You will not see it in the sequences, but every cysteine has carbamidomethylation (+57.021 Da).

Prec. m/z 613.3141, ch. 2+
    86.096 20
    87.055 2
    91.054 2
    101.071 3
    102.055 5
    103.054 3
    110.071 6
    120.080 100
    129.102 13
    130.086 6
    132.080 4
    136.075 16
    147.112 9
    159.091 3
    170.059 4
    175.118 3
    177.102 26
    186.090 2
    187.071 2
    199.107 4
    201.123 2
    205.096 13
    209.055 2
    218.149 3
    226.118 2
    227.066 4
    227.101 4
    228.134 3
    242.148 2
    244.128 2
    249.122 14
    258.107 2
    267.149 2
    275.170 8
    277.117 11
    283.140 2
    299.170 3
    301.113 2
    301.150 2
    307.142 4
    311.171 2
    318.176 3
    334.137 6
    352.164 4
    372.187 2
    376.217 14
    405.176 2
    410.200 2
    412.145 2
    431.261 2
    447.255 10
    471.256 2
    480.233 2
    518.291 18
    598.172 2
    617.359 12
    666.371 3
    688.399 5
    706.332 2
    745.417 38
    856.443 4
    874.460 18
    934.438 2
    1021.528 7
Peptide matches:
1) GFFEGAVAATGAK, confident, 99%
Modifications: none; Matched intensity: 75%; Backbone bonds with an ion: 11 of 12; Observed mass: 1224.614 Da
Explained peaks: 102.055 imm(E); 120.080 imm(F); 129.102 y(1)-H2O; 130.086 y(1)-NH3; 147.112 y(1); 177.102 a(2); 187.071 int EG; 201.123 y(2)-NH3; 205.096 b(2); 218.149 y(2); 226.118 int AAT-H2O; 228.134 int GAV; 242.148 int AVA; 244.128 int AAT; 249.122 int FE-CO; 258.107 int EGA; 275.170 y(3); 277.117 int FE; 299.170 int GAVA; 301.150 int AATG; 334.137 int FEG; 352.164 b(3); 376.217 y(4); 405.176 int FEGA; 447.255 y(5); 518.291 y(6); 617.359 y(7); 688.399 y(8); 745.417 y(9); 856.443 y(10)-H2O; 874.460 y(10); 1021.528 y(11)

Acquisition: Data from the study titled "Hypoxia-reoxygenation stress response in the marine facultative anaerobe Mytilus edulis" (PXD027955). Organism(s): Mytilus edulis. Sample conditions: material: digestive gland mitochondria; extract: phosphoprotein enrichment; treatment: hypoxia-reoxygenation (10 min anoxia, 15 min reoxygenation). Digestion of the proteins employed trypsin. Acquisition was done on Q Exactive.